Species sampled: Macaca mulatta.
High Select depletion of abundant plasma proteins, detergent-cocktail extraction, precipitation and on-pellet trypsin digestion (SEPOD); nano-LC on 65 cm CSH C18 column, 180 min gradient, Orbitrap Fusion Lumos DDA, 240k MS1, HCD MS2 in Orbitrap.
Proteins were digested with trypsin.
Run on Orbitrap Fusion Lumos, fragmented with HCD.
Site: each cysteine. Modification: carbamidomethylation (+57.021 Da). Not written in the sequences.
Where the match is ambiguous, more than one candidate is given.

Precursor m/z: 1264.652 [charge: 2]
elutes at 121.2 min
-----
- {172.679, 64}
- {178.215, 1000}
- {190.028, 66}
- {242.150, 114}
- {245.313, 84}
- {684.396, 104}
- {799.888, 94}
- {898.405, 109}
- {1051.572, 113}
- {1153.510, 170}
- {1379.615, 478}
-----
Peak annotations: 898.405 [y8], 1153.510 [y11], 1379.615 [y13], 242.150 [b2]
Rank 1: IQLAPDILATLPEPASPGHQSCGR (0.60); alternatively other (0.40)
Measured neutral mass: 2527.289 Da